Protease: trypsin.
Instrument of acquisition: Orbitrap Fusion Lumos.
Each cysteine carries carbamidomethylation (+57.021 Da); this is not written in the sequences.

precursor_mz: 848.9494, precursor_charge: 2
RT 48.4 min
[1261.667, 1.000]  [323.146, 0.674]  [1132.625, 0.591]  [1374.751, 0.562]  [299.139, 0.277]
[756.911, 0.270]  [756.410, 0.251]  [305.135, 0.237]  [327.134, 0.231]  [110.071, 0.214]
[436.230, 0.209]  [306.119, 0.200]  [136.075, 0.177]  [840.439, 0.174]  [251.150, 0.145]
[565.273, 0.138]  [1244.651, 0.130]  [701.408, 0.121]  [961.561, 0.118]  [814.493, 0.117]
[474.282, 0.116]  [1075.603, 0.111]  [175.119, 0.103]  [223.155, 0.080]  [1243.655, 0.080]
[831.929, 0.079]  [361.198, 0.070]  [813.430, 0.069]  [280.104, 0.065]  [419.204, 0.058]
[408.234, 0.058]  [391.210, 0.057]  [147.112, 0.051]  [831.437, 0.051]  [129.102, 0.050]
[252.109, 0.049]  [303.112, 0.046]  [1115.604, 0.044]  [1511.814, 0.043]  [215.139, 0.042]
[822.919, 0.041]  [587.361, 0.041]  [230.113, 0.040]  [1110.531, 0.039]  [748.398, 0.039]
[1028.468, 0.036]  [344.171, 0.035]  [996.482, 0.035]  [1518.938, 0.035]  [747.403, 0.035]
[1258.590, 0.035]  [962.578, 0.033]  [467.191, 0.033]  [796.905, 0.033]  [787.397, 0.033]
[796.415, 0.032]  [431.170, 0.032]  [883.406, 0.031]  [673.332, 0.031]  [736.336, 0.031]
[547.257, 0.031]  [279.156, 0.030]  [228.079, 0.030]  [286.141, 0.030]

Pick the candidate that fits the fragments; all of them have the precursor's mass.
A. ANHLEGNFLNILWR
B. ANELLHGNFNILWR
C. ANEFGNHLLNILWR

The answer is A. Per candidate, the matched b and y ions number 21 for A, 10 for B and 12 for C.

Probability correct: 99%
Assignments: 110.07 -> H immonium; 175.12 -> y1; 223.16 -> int HL-CO; 251.15 -> int HL; 252.11 -> int NH; 305.14 -> b3-H2O; 306.12 -> b3-NH3; 323.15 -> b3; 344.17 -> y2-NH3; 361.20 -> y2; 408.23 -> a4; 419.20 -> b4-NH3; 436.23 -> b4; 474.28 -> y3; 547.26 -> b5-H2O; 565.27 -> b5; 587.36 -> y4; 701.41 -> y5; 736.34 -> b7; 747.40 -> y12-H2O²⁺; 756.41 -> y12²⁺; 756.91 -> y12²⁺ 13C; 813.43 -> y13²⁺; 814.49 -> y6; 840.44 -> precursor-NH3²⁺; 883.41 -> b8; 961.56 -> y7; 996.48 -> b9; 1075.60 -> y8; 1110.53 -> b10; 1115.60 -> y9-NH3; 1132.63 -> y9; 1243.66 -> y10-H2O; 1244.65 -> y10-NH3; 1261.67 -> y10; 1374.75 -> y11; 1511.81 -> y12